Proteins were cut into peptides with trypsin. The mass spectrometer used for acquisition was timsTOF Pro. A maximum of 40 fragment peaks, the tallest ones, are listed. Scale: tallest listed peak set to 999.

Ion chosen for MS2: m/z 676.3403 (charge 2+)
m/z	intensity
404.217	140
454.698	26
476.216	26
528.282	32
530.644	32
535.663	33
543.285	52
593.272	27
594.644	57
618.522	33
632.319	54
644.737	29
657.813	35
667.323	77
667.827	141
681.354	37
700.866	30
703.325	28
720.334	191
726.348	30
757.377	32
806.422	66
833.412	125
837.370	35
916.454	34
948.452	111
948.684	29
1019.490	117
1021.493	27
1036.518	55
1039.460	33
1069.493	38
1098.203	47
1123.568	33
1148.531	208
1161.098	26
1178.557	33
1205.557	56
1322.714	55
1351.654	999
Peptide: RDWYVIDAEGK
Est. probability: 99%
Mods: none
Elemental formula: C61H90N16O19
Theoretical neutral mass: 1350.6568 Da
Mass error: +6.8 ppm
Share of listed intensity explained: 70%
Observed mass: 1350.666 Da
Assigned peaks: 404.217: y4 | 632.319: y6 | 667.323: prec-H2O++ | 667.827: prec-NH3++ | 703.325: b5-NH3 | 720.334: b5 | 833.412: b6 | 948.452: b7 | 1019.490: b8 | 1148.531: b9 | 1178.557: y10-NH3 | 1205.557: b10 | 1351.654: prec